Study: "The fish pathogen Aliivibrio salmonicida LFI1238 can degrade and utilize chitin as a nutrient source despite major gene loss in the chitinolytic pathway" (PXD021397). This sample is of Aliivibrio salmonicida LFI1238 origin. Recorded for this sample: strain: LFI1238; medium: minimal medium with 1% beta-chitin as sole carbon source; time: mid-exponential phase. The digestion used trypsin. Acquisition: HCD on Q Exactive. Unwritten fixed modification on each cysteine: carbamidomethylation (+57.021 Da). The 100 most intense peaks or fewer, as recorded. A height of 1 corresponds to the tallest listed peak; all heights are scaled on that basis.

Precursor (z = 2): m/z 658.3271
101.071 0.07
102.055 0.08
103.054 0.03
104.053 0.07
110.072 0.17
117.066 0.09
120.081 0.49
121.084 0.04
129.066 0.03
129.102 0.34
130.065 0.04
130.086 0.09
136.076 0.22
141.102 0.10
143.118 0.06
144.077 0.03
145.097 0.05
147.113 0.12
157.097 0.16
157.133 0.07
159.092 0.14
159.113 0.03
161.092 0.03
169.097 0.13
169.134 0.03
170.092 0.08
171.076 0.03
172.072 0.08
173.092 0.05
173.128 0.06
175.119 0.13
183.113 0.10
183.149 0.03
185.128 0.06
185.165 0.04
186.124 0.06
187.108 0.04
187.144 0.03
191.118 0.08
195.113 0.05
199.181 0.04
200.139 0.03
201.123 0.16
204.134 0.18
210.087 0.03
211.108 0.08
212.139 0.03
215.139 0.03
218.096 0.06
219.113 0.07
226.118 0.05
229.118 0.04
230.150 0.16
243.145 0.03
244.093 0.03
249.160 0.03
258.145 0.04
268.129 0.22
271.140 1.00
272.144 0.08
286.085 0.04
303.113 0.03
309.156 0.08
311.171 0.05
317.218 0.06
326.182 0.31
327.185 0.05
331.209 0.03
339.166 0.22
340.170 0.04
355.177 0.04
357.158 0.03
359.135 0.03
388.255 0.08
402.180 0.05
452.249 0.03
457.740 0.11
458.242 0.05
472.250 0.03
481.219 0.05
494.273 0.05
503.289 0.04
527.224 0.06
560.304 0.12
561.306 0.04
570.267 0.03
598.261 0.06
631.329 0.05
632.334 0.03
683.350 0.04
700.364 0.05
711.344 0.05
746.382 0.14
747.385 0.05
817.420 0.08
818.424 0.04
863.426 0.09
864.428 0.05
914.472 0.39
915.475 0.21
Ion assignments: 147.11 is y1; 204.13 is y2; 317.22 is y3; 388.26 is y4; 560.30 is y6; 746.38 is y7; 817.42 is y8; 914.47 is y9; 457.74 is y9 2+; 157.10 is b2; 271.14 is b3; 402.18 is b4; 570.27 is b6; 130.09 is y1-NH3; 186.12 is y2-H2O; 187.11 is y2-NH3; 481.22 is b5-H2O; 129.10 is a2; 243.15 is a3; 244.09 is internal GDA; 303.11 is internal GNM; 355.18 is internal PAW; 359.14 is internal WGD; 527.22 is internal PAWGD; 598.26 is internal PAWGDA; 104.05 is M immonium; 159.09 is W immonium; 272.14 is b3 M+1; 458.24 is y9 2+ M+1; 561.31 is y6 M+1; 747.39 is y7 M+1; 818.42 is y8 M+1; 915.48 is y9 M+1
Suggested sequence: VGNMPAWGDALGK
Certainty: very strong
Also possible: none close
PTMs: none | Calculated mass: 1314.6391 Da | Error: +0.4 ppm | Cleavages seen: 10 of 12 | Source protein: Cbb3-type cytochrome c oxidase subunit (VSAL_I1566, B6ELT3) | Residues: 208-220 | Protein's organism: Aliivibrio salmonicida | Precursor neutral mass: 1314.640 Da